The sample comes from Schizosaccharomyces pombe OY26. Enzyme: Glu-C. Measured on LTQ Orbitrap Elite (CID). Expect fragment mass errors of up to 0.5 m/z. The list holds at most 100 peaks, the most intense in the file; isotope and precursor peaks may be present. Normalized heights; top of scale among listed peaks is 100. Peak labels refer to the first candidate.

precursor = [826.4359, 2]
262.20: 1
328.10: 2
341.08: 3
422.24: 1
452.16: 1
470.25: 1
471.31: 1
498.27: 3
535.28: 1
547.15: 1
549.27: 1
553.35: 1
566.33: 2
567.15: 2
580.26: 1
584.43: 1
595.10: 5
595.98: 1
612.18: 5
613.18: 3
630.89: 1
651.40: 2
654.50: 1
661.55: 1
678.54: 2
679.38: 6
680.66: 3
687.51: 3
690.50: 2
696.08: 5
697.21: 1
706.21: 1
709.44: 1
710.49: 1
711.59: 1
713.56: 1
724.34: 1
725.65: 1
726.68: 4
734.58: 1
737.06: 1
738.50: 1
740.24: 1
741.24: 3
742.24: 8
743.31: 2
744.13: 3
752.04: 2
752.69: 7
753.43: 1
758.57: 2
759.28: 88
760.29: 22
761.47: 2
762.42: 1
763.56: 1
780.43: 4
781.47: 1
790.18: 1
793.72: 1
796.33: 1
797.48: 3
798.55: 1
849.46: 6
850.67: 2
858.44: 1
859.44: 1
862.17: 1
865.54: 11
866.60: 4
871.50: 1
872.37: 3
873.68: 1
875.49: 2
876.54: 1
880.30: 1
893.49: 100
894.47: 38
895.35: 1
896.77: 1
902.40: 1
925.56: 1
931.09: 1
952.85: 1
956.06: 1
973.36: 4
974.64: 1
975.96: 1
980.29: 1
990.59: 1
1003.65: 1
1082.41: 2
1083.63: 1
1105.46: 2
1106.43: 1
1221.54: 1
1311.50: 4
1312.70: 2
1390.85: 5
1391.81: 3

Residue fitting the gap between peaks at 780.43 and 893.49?
The gap comes to 113.06. The residue that fits is leucine or isoleucine (L/I), residue mass 113.08.

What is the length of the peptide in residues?
Residue count: 16.

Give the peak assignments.
759.28 = y_7 | 872.37 = y_8 | 973.36 = y_9 | 1311.50 = y_13 | 341.08 = b_3 | 679.38 = b_7 | 780.43 = b_8 | 893.49 = b_9 | 1105.46 = b_11 | 1390.85 = b_14 | 741.24 = y_7-H2O | 742.24 = y_7-NH3 | 651.40 = a_7 | 865.54 = a_9 | 743.31 = y_7-NH3 iso1 | 760.29 = y_7 iso1 | 781.47 = b_8 iso1 | 894.47 = b_9 iso1 | 1106.43 = b_11 iso1 | 1391.81 = b_14 iso1

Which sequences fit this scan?
  ALRPGAITIPDDGLNE, 99%

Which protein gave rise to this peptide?
Pre-mRNA-splicing factor brr2 (brr2, Q9UT24), residues 399 to 414.

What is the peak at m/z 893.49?
m/z 893.49 = b_9; the first 9 residues (ALRPGAITI), charge 1+.

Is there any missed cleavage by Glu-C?
Missed sites: 0.